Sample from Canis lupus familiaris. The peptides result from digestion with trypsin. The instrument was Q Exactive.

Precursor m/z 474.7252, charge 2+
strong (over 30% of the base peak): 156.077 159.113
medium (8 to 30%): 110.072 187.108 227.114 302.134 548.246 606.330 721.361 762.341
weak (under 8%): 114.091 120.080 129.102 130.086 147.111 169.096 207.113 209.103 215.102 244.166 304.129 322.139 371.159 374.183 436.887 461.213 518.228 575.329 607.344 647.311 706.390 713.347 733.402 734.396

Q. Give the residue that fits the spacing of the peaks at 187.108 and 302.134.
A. Gap of 115.026 observed, consistent with residue mass 115.027 for aspartate (D).

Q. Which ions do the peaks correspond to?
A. 156.077 y1 +H, 227.114 y2 +A, 374.183 y3 +F, 461.213 y4 +S, 548.246 y5 +S, 647.311 y6 +V, 762.341 y7 +D, 187.108 b2 +SV, 302.134 b3 +D, 209.103 y2-H2O, 169.096 b2-H2O, 159.113 a2, 215.102 internal-VD, 304.129 internal-SSF-H2O, 322.139 internal-SSF, 110.072 H immonium, 120.080 F immonium

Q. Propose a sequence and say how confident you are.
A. SVDVSSFAH
Certainty: secure

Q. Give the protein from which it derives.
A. Agrin (AGRN, A0A8C0Q319), residues 1839 to 1847; it is shared, with other genes numbering 3.